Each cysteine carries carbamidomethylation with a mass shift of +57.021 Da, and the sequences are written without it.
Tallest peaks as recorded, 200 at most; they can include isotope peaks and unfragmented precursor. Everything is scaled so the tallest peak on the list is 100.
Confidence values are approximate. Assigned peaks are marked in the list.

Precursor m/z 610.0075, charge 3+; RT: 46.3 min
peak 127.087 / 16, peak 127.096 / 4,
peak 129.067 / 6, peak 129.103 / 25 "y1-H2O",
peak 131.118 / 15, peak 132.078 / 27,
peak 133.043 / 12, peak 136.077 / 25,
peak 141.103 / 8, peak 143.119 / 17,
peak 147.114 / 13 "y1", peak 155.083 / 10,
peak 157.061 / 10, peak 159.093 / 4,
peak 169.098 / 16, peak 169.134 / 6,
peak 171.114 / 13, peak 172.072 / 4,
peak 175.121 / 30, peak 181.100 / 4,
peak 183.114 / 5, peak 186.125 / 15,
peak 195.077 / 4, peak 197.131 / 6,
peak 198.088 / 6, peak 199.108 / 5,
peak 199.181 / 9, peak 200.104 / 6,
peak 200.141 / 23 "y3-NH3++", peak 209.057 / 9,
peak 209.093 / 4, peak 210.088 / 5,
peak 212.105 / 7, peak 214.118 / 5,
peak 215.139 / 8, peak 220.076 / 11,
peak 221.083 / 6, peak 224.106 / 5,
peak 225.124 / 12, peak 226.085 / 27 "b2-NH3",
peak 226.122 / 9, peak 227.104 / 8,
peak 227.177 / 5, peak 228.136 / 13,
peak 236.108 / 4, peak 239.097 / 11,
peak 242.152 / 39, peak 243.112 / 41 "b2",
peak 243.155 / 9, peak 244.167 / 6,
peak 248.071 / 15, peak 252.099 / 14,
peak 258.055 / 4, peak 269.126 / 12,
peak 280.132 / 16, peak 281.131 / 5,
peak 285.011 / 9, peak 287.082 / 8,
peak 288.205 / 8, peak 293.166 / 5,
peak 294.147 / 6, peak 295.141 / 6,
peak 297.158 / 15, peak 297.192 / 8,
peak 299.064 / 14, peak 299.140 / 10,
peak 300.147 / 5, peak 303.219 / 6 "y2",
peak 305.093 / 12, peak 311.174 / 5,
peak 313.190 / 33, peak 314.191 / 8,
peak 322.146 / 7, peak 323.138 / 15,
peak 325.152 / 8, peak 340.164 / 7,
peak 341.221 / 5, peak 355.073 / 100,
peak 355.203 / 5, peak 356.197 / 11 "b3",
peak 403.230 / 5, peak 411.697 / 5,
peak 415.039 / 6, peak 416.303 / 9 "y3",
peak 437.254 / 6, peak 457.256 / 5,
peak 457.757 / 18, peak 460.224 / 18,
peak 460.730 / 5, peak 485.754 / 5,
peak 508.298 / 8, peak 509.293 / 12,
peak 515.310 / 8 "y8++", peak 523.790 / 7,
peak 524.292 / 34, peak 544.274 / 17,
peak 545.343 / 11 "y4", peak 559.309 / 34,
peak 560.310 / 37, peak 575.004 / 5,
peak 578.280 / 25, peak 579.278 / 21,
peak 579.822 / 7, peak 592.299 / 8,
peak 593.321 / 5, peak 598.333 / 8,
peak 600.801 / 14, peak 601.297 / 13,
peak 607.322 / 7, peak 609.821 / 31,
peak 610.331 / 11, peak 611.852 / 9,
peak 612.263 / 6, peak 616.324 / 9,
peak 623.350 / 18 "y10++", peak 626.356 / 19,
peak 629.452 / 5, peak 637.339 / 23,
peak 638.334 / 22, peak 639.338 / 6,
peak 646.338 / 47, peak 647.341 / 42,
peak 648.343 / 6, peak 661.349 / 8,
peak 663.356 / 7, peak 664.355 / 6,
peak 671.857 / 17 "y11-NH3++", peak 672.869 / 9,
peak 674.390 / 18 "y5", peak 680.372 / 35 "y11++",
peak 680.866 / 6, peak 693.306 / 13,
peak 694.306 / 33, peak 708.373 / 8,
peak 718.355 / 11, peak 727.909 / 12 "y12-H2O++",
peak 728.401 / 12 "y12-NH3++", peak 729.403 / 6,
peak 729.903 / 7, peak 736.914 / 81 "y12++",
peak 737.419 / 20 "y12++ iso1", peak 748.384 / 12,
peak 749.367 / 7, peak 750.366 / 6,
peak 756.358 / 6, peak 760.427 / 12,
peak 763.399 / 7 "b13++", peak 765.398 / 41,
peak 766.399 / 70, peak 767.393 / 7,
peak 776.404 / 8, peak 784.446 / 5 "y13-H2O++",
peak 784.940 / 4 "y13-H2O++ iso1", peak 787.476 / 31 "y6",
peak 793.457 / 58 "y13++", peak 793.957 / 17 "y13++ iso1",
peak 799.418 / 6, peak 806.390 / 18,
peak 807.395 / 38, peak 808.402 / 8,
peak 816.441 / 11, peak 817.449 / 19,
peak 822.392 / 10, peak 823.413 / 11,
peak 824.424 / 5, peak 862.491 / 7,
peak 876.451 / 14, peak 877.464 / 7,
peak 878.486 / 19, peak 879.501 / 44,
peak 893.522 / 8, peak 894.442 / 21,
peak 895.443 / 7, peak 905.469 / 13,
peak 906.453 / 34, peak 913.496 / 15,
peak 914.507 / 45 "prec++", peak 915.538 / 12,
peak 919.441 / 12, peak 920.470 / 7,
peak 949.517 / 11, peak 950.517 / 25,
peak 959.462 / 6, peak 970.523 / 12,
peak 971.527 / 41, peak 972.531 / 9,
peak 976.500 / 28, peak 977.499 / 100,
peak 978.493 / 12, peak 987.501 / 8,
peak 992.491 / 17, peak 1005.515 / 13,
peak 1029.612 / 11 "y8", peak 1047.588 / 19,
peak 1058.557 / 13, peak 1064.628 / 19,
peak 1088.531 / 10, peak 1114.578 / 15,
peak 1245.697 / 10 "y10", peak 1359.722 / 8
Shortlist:
* NQILNSENKLQ(deam)ELRK (secure)
Precursor neutral mass: 1827.001 Da
Stretches of unproven order: N1-Q2, S6-E7, N8-K9

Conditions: Protein digestion was performed with trypsin. The instrument in this experiment was Orbitrap Fusion Lumos; ions were fragmented by HCD.